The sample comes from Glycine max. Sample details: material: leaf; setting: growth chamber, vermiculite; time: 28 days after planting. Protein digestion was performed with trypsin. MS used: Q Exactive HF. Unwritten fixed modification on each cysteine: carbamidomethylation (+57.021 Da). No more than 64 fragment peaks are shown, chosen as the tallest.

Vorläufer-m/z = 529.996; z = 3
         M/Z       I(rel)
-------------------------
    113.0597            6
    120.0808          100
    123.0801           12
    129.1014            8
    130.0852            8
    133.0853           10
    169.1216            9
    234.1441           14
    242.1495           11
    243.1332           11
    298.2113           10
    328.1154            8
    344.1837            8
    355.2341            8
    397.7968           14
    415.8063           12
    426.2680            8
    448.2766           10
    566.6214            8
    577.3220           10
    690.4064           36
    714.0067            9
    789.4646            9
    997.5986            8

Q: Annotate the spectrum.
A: y2 234.1441, y4 448.2766, y5 577.3220, y6 690.4064, y7 789.4646, b2 242.1495, b3 355.2341, y1-H2O 129.1014, y1-NH3 130.0852, LE internal 243.1332, LLA internal 298.2113, LET internal 344.1837, QLLA internal 426.2680, imm. F 120.0808

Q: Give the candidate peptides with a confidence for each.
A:
1) IQLLALFVLETLSK | very high

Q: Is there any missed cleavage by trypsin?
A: No missed sites.

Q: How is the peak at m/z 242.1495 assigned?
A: The ion at m/z 242.1495 is b2, corresponding to the first 2 residues (IQ), charge 1+.